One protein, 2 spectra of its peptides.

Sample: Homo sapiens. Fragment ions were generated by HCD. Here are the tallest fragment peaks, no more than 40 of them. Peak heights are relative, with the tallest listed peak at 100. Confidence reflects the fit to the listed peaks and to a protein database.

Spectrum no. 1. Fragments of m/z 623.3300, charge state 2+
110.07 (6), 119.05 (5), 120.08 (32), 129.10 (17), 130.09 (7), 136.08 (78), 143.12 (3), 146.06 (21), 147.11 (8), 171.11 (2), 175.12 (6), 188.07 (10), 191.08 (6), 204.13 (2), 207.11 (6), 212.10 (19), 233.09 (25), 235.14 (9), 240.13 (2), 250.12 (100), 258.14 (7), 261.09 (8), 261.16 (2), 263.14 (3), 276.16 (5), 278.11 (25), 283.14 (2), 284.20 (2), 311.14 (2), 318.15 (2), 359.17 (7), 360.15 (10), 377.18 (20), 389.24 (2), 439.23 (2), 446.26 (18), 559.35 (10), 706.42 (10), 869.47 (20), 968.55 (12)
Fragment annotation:
* 120.08 = immonium F
* 129.10 = y1-H2O
* 130.09 = y1-NH3
* 136.08 = immonium Y
* 143.12 = internal LG-CO
* 147.11 = y1
* 171.11 = internal LG
* 235.14 = internal YV-CO
* 250.12 = a2
* 258.14 = y2-H2O
* 261.09 = b2-NH3
* 261.16 = internal FL
* 263.14 = internal YV
* 276.16 = y2
* 278.11 = b2
* 283.14 = internal YF-CO
* 284.20 = internal LGL
* 311.14 = internal YF
* 359.17 = b3-H2O
* 360.15 = b3-NH3
* 377.18 = b3
* 389.24 = y3
* 446.26 = y4
* 559.35 = y5
* 706.42 = y6
* 869.47 = y7
* 968.55 = y8
First choice: NYVYFLGLEK
Conf.: firm, 99%
Alternatives: n/a

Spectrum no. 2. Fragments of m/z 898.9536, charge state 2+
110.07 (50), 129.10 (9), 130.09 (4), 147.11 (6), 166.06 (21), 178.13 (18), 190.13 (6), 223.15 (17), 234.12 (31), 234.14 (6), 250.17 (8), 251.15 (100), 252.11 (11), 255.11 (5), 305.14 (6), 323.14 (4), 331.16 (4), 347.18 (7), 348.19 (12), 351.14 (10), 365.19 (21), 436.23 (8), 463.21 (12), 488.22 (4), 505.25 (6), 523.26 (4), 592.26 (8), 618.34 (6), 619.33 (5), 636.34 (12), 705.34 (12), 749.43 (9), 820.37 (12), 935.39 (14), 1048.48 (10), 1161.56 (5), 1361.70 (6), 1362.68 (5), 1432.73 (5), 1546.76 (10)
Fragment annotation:
* 110.07 = immonium H
* 129.10 = y1-H2O
* 130.09 = y1-NH3
* 147.11 = y1
* 223.15 = a2
* 234.14 = y2
* 251.15 = b2
* 252.11 = internal HN
* 323.14 = internal HNA
* 331.16 = y3-NH3
* 347.18 = b3-H2O
* 348.19 = y3
* 365.19 = b3
* 436.23 = b4
* 463.21 = y4
* 505.25 = b5-H2O
* 523.26 = b5
* 592.26 = y5
* 618.34 = b6-H2O
* 636.34 = b6
* 705.34 = y6
* 749.43 = b7
* 820.37 = y7
* 935.39 = y8
* 1048.48 = y9
* 1161.56 = y10
* 1546.76 = y14
First choice: LHNASLLIDDIEDNSK
Conf.: firm, 99%
Alternatives: n/a

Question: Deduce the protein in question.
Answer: Geranylgeranyl pyrophosphate synthase (GGPS1, O95749).

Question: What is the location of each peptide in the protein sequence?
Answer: LHNASLLIDDIEDNSK (56-71), NYVYFLGLEK (93-102).

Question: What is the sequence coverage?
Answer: 26 of 300 residues; coverage 9%.